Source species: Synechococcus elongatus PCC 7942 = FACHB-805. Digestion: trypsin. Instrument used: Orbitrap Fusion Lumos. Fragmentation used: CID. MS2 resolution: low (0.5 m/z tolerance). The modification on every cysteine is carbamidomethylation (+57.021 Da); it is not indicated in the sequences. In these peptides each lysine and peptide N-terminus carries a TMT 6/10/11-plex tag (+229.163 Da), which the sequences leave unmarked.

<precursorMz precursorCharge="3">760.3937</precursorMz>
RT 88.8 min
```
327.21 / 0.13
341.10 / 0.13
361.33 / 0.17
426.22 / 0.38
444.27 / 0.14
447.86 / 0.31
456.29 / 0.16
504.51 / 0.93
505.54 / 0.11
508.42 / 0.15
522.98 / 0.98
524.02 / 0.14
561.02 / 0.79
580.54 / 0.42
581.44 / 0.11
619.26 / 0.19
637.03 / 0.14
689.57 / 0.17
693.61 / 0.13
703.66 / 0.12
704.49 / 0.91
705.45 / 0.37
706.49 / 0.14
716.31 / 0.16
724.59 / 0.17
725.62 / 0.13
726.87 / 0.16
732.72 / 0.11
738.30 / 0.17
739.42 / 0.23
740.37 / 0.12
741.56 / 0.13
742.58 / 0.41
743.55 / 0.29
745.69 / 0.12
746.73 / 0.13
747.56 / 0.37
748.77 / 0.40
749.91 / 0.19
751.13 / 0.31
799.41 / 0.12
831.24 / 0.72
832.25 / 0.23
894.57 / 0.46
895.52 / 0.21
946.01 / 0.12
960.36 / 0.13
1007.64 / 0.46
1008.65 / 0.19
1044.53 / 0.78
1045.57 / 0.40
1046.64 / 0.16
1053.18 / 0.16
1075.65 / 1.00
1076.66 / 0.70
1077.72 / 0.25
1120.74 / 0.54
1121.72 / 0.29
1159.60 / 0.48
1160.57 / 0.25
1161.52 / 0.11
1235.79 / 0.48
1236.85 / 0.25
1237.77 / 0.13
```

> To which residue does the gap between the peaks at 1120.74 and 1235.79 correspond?
The two peaks differ by 115.05; this matches aspartate (D), residue mass 115.03.

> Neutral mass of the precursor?
Neutral mass: 2278.159 Da; formula: (m/z − 1.00728) × 3.

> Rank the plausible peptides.
LVSM(ox)AFLIDPDQPVM(ox)WR (prob. 99%)

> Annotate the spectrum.
y_2+ 361.33; y_3+ 508.42; y_8++ 522.98; b_8++ 561.02; y_9++ 580.54; y_10++ 637.03; y_11++ 693.61; y_5+ 704.49; y_5+ 13C 705.45; b_11++ 724.59; b_5+ 747.56; b_6+ 894.57; b_6+ 13C 895.52; b_7+ 1007.64; b_7+ 13C 1008.65; y_8+ 1044.53; y_8+ 13C 1045.57; b_16++ 1053.18; b_8+ 1120.74; b_8+ 13C 1121.72; y_9+ 1159.60; y_9+ 13C 1160.57; b_9+ 1235.79; b_9+ 13C 1236.85

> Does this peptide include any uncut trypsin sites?
It has none.